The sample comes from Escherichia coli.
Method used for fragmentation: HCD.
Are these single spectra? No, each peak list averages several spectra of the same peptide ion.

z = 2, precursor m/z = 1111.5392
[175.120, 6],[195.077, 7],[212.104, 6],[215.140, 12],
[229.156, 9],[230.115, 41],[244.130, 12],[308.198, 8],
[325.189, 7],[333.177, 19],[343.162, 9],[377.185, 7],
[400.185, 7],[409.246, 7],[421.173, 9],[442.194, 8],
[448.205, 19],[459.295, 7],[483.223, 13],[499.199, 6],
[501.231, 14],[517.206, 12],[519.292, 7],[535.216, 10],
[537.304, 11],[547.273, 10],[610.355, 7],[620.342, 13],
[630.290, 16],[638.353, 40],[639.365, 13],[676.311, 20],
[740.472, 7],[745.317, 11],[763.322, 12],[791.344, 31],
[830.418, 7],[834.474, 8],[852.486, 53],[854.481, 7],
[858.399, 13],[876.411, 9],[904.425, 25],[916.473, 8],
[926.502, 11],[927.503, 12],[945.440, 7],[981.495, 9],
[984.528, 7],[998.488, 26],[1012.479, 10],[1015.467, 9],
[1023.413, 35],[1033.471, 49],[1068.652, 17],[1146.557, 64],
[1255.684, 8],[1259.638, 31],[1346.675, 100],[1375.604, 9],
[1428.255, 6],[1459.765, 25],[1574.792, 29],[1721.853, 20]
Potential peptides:
1. DLGGGTFDISIIEIDEVDGEK (prob. 99%)
Chemical formula: C96H152N22O38 | Monoisotopic mass: 2221.0638 Da | Protein: Chaperone protein DnaK (dnaK, P0A6Y8) | Organism: Escherichia coli
Interpreted peaks: {"y(3)": 333.177, "y(4)": 448.205, "y(5)": 547.273, "y(6)": 676.311, "y(7)": 791.344, "y(8)": 904.425, "y(9)": 1033.471, "y(10)": 1146.557, "y(11)": 1259.638, "y(12)": 1346.675, "y(13)": 1459.765, "y(14)": 1574.792, "y(15)": 1721.853, "b(4)": 343.162, "b(5)": 400.185, "b(6)": 501.231, "b(8)": 763.322, "b(9)": 876.411, "y(9)-18": 1015.467, "b(6)-18": 483.223, "b(7)-18": 630.290, "b(8)-18": 745.317, "b(9)-18": 858.399, "b(10)-18": 945.440, "internal GTFD": 421.173}